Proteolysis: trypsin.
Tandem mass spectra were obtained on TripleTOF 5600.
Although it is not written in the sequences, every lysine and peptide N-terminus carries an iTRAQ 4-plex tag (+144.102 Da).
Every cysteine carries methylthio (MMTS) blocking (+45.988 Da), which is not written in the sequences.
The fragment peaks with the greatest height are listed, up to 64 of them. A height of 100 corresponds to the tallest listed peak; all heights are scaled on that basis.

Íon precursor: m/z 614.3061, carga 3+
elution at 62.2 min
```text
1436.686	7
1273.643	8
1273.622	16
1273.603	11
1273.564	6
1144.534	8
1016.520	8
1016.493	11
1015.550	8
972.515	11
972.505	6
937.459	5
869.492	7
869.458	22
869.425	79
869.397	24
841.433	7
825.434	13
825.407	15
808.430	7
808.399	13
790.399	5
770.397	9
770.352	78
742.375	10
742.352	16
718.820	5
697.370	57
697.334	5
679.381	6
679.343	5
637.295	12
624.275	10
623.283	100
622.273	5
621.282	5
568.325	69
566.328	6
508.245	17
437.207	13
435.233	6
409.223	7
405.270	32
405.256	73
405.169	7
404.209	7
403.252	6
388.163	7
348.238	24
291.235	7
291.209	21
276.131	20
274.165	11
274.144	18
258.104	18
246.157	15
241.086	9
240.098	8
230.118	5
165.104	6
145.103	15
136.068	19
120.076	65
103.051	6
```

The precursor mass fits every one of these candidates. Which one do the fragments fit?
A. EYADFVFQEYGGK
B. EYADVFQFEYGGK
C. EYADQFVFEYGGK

EYADFVFQEYGGK, labeled A. The counts of b and y ions that match are 15 for A, 12 for B and 10 for C.

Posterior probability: 0.99
What each peak is: 623.283 b4 | 869.425 b6 | 770.352 b5 | 405.256 y3 | 568.325 y4 | 697.370 y5 | 348.238 y2 | 291.209 y1 | 508.245 b3 | 742.352 a5 | 246.157 a1 | 808.399 y6-NH3 | 825.434 y6 | 437.207 b2 | 1016.493 b7 | 1273.603 b9 | 1144.534 b8 | 1436.686 b10 | 409.223 a2 | 404.209 y6-H2O^2 | 972.505 y7 | 679.343 y5-H2O